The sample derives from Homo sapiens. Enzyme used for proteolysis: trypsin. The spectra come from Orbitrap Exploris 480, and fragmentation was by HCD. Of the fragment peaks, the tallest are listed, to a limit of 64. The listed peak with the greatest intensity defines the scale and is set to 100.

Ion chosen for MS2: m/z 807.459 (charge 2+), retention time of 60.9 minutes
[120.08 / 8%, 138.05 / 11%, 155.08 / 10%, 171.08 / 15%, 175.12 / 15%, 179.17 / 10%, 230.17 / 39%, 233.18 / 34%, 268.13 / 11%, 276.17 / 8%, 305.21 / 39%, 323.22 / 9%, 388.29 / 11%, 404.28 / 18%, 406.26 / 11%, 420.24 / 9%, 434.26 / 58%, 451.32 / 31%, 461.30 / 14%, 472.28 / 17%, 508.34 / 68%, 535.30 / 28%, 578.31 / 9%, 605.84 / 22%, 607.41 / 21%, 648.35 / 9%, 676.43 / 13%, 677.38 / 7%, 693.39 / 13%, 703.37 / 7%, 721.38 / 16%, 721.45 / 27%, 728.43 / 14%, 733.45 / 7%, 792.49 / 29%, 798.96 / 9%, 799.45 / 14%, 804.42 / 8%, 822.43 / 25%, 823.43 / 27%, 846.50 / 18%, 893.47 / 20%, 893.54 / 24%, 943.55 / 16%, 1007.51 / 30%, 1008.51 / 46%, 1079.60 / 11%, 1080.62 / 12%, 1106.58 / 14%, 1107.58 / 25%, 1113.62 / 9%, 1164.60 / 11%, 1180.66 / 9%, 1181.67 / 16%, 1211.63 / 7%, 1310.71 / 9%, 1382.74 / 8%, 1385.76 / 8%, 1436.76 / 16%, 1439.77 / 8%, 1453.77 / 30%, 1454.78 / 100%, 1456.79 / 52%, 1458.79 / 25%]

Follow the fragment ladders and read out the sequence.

Precursor at m/z 807.459 and 2+, hence neutral mass 1612.903 Da.

For the y series, read from the C-terminus and start from water plus a proton (19.018):
y1 451.32: +432.30 = K(+304.21)
y2 508.34: +57.02 = G
y3 607.41: +99.07 = V
y4 721.45: +114.04 = N
y5 792.49: +71.04 = A
y6 893.54: +101.05 = T
y8 1180.66: +287.12 = perhaps T + W (order unknown)
Spacing between the final y ion and MH+: 433.25 = E with the terminal +304.21

b ladder from the N-terminus, baseline proton = 1.007:
b1 434.26: +433.25 = E with the terminal +304.21
b2 535.30: +101.04 = T
b3 721.38: +186.08 = W
b4 822.43: +101.05 = T
b5 893.47: +71.04 = A
b6 1007.51: +114.04 = N
b7 1106.58: +99.07 = V
Spacing between the final b ion and MH+ minus water: 489.32 = perhaps G + K(+304.21) (order unknown)

Assigned peptide (tmtpro)-ETWTANVGK(tmtpro), theoretical mass 1612.907 Da.

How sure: 0.99
Annotation: {"whole tag": 305.21, "a1": 406.26, "b1": 434.26, "y1": 451.32, "y2": 508.34, "b2": 535.30, "y3": 607.41, "a3": 693.39, "b3-H2O": 703.37, "b3": 721.38, "y4": 721.45, "y5": 792.49, "b4-H2O": 804.42, "b4": 822.43, "b5": 893.47, "y6": 893.54, "b6": 1007.51, "b7": 1106.58, "y8": 1180.66}